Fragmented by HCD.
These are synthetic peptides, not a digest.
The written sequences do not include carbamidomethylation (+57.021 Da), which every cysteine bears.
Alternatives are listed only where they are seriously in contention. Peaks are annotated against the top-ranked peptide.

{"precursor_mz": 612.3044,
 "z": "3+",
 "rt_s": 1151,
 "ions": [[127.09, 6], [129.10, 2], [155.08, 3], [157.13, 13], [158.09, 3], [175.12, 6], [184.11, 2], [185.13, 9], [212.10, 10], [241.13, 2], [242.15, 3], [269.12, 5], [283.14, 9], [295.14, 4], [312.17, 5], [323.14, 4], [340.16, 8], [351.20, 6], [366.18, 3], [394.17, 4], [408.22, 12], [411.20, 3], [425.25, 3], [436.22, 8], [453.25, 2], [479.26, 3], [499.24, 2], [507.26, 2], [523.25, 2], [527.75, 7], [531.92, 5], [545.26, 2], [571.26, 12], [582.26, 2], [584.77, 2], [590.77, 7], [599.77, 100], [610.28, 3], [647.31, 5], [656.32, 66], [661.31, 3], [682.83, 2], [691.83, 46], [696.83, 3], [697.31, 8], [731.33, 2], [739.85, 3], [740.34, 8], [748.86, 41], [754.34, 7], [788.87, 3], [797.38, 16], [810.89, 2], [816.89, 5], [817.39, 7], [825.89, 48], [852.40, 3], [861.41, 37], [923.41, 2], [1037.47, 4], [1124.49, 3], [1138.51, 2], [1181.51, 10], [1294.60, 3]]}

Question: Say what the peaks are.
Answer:
internal GP-CO: 127.09
internal GP: 155.08
a2: 157.13
y1-NH3: 158.09
y1: 175.12
internal PN-CO: 184.11
b2: 185.13
internal PN: 212.10
b3: 242.15
internal GPN: 269.12
internal PNA: 283.14
internal AGPN: 340.16
a5: 425.25
y4: 436.22
b5: 453.25
y10++: 499.24
b6-NH3: 507.26
y5: 523.25
y11++: 527.75
y17+++: 531.92
y12++: 571.26
y13-H2O++: 590.77
y13++: 599.77
y6: 610.28
y14-H2O++: 647.31
y14++: 656.32
y15-H2O++: 682.83
y15++: 691.83
y7: 697.31
y16-H2O++: 739.85
y16-NH3++: 740.34
y16++: 748.86
y17-NH3++: 788.87
y17++: 797.38
y18-H2O++: 816.89
y18-NH3++: 817.39
y18++: 825.89
y19-H2O++: 852.40
y19++: 861.41
y9-NH3: 923.41
y11-NH3: 1037.47
y12-NH3: 1124.49
y13-NH3: 1181.51
y14-NH3: 1294.60

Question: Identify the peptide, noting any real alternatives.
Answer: IAGPNALGSGGSRSSSSSSR [0.99]